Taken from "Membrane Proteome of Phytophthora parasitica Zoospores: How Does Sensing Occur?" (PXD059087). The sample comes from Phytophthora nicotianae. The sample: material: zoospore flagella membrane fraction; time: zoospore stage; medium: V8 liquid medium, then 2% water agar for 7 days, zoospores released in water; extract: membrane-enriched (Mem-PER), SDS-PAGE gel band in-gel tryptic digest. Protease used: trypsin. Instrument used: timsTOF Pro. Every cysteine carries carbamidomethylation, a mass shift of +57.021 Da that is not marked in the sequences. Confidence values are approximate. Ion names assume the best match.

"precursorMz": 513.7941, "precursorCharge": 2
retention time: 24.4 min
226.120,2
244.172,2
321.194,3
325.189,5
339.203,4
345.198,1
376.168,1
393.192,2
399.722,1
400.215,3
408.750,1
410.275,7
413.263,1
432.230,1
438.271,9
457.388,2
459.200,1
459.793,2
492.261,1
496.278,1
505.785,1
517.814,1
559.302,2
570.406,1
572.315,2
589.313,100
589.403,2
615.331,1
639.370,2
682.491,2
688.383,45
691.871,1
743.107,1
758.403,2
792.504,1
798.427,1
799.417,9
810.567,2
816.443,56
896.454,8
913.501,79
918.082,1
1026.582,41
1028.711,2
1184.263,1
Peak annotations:
y3 +SMR: 393.192
y4 +V: 492.261
y5 +P: 589.313
y6 +V: 688.383
y7 +Q: 816.443
y8 +P: 913.501
b3 +LPQ: 339.203
b4 +V: 438.271
y3-NH3: 376.168
y7-H2O: 798.427
y7-NH3: 799.417
y7-H2O++: 399.722
y7-NH3++: 400.215
b3-H2O: 321.194
a4: 410.275
precursor: 1026.582
internal-PQ: 226.120
internal-PQV: 325.189
What it could be:
1. LPQVPVSMR | 0.99
Modifications: none
Molecular formula: C45H79N13O12S
Precursor mass error: +4.3 ppm